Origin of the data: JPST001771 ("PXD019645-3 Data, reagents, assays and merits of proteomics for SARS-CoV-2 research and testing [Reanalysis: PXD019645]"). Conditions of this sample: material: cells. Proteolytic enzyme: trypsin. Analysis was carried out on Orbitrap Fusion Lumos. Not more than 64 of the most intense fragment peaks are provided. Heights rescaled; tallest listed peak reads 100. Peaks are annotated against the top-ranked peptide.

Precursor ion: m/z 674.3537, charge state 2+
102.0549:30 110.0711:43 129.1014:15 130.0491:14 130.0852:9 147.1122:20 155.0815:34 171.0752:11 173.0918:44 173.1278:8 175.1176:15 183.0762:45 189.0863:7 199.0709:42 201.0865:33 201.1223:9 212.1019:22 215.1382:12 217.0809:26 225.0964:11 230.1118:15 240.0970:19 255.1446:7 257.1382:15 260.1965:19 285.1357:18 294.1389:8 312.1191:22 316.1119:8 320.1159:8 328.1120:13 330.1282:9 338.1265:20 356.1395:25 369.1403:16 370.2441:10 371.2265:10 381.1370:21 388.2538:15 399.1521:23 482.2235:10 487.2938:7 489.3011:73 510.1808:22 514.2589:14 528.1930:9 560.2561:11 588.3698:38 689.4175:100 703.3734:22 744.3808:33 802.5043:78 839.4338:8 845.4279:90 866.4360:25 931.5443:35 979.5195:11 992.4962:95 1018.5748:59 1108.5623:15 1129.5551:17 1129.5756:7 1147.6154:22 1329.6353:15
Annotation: 147.1122: y1 +K, 260.1965: y2 +L, 388.2538: y3 +Q, 489.3011: y4 +T, 588.3698: y5 +V, 689.4175: y6 +T, 802.5043: y7 +L, 931.5443: y8 +E, 1018.5748: y9 +S, 1147.6154: y10 +E, 201.0865: b2 +EA, 330.1282: b3 +E, 129.1014: y1-H2O, 130.0852: y1-NH3, 370.2441: y3-H2O, 371.2265: y3-NH3, 183.0762: b2-H2O, 312.1191: b3-H2O, 399.1521: b4-H2O, 528.1930: b5-H2O, 102.0549: a1, 173.0918: a2, 173.1278: TV-CO internal, 189.0863: ES-CO internal, 199.0709: ES-H2O internal, 201.1223: TV internal, 212.1019: TQ-H2O internal, 215.1382: LT internal, 217.0809: ES internal, 230.1118: TQ internal
Sequence: EAESELTVTQLK
Posterior probability: 0.99
Elemental formula: C57H98N14O23
Theoretical neutral mass: 1346.6929 Da
Mass error: -0.1 ppm
Intensity explained: 55%
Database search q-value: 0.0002
Precursor neutral mass: 1346.693 Da
Order not shown by the fragments: E1-A2